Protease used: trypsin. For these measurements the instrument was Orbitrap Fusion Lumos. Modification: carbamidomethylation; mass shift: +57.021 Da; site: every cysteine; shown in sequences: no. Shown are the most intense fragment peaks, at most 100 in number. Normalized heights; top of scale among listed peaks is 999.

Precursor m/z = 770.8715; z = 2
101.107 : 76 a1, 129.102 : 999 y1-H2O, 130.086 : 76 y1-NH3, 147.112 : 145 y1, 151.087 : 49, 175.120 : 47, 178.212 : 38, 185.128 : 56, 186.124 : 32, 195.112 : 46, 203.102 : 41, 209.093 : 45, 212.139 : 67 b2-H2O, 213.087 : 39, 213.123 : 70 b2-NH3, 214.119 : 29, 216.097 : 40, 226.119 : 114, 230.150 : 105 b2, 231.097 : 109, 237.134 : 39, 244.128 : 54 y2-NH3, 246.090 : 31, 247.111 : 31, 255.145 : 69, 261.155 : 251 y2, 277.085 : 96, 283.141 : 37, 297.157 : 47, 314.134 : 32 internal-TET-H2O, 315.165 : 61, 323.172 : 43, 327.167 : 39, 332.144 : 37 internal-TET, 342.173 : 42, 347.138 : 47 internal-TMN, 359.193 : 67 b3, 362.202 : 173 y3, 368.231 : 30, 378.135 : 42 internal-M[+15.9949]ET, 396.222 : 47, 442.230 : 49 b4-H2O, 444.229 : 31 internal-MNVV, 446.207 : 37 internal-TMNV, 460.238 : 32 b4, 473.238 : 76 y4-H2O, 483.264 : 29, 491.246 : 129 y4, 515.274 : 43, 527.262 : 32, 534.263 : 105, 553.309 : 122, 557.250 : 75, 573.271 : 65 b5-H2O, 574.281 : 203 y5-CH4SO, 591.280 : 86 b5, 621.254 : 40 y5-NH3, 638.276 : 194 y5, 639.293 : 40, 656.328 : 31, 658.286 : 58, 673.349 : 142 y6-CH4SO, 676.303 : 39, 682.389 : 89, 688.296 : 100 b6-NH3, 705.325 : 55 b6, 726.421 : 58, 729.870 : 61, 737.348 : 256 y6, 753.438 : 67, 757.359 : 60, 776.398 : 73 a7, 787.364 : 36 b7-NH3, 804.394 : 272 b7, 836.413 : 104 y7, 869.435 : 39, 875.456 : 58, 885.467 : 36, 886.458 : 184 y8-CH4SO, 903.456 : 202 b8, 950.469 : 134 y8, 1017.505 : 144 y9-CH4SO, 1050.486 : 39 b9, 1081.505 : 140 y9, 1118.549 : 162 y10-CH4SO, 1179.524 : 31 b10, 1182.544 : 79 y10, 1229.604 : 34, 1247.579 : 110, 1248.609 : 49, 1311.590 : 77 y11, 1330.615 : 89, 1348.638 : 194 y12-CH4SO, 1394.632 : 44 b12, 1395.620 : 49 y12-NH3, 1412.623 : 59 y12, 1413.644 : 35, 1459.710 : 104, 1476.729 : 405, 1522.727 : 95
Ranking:
- KTETMNVVM[+15.9949]ETNK: 0.99
PTMs: oxidation on M9; Elemental formula: C62H109N17O24S2; Precursor mass error: +0.8 ppm; Bonds covered: 12 of 12; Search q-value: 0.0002; Neutral mass: 1539.728 Da